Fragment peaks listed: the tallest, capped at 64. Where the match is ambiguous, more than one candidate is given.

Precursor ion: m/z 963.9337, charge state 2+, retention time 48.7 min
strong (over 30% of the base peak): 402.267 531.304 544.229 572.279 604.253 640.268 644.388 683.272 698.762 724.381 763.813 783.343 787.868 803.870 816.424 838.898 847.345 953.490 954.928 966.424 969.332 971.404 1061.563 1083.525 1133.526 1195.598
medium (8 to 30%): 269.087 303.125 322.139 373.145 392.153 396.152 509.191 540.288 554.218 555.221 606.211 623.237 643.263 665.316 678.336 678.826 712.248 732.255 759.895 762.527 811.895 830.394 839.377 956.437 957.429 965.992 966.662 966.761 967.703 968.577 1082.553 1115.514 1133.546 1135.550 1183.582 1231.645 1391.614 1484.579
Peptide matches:
* SYASYC[Carbamidomethyl]IEHGDLELAAK	low
* SYASYC[Carbamidomethyl]LEHGDLELAAK	low
Peak identities, assuming the first:
mz,ion
322.139,b3
402.267,y4
531.304,y5
554.218,b5-H2O
644.388,y6
678.336,y12^2
732.255,b6
816.424,y8
830.394,y15-NH3^2
838.898,y15^2
953.490,y9
954.928,parent-H2O^2
1082.553,y10
1195.598,y11

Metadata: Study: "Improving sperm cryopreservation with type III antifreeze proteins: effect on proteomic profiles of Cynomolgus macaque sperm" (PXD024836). Experimental condition: organism: Macaca fascicularis; material: sperm. Proteolytic enzyme: trypsin. The instrument used was timsTOF Pro.